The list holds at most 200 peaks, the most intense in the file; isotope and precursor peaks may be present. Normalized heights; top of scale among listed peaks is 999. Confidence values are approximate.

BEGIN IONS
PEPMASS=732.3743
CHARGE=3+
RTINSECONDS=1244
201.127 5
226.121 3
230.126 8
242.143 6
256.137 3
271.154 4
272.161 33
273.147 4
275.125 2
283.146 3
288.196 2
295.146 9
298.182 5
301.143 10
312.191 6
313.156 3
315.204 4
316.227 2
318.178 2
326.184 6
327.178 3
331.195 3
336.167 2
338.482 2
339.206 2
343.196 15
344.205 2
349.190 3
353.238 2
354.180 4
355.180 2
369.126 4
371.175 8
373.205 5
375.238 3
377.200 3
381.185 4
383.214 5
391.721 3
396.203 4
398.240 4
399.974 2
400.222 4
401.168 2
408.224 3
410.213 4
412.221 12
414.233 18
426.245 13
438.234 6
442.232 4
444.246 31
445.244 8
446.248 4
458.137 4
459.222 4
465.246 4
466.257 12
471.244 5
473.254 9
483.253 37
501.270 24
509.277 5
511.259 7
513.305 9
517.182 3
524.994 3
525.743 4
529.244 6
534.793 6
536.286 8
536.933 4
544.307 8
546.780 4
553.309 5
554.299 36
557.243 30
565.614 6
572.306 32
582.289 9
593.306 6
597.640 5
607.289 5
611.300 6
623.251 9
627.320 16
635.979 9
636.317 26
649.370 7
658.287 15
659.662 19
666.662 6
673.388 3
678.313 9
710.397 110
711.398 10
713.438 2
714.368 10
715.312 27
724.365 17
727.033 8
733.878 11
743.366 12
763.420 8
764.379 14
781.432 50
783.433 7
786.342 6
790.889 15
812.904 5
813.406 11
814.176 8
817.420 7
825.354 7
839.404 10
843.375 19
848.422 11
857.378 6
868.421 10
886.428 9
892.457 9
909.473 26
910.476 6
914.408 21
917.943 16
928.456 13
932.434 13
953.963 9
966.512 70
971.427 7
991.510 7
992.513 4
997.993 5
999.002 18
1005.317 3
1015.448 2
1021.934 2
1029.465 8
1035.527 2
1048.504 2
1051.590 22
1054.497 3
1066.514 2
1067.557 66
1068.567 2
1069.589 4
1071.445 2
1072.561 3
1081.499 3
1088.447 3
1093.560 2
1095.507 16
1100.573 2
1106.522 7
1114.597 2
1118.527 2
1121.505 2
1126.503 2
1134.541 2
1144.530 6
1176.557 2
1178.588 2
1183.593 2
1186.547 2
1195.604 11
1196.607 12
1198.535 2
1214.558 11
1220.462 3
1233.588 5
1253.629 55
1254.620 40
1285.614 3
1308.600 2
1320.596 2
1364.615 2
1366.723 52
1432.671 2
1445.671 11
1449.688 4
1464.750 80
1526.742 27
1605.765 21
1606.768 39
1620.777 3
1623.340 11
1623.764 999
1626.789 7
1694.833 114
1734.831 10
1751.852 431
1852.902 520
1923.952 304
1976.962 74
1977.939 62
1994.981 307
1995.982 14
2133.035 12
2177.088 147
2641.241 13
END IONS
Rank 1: SLAATGAPC(cam)LGETGQAPTHSLR (0.99)
Elemental formula: C91H151N29O32S
Monoisotopic mass: 2194.0801 Da
Precursor mass error: +9.6 ppm
Bond coverage: 15 of 21
Neutral mass: 2194.101 Da
Stretches of unproven order: S1-L2, G14-Q15, P17-H19, S20-R22
Peak identities:
201.127,b2
226.121,GAP internal
272.161,b3
315.204,a4
336.167,PTH internal
343.196,b4
354.180,GQAP internal
371.175,PC(cam)L internal
375.238,y3
444.246,b5
483.253,b6-H2O
501.270,b6
536.286,PTHSL internal
544.307,a7
554.299,b7-H2O
557.243,PC(cam)LGE internal
572.306,b7
627.320,y12^2
658.287,PC(cam)LGET internal
710.397,y6
711.398,y6 M+1
763.420,y7-H2O
781.432,y7
839.404,y16-NH3^2
892.457,y8-NH3
917.943,y18-H2O^2
953.963,y19-NH3^2
966.512,y9
997.993,y20^2
1067.557,y10
1068.567,y10 M+1
1178.588,y11-H2O
1196.607,y11
1253.629,y12
1366.723,y13
1526.742,y14
1605.765,y15-H2O
1606.768,y15-NH3
1694.833,y16
1734.831,y17-NH3
1751.852,y17
1852.902,y18
1923.952,y19
1976.962,y20-H2O
1977.939,y20-NH3
1994.981,y20
1995.982,y20 M+1

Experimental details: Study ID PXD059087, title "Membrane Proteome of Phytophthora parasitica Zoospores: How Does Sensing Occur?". The sample analysed here came from Phytophthora nicotianae. Sample conditions: material: zoospore flagella membrane fraction; time: zoospore stage; medium: V8 liquid medium, then 2% water agar for 7 days, zoospores released in water; extract: membrane-enriched (Mem-PER), SDS-PAGE gel band in-gel tryptic digest. The digesting enzyme was trypsin. What were the spectra measured on? timsTOF Pro.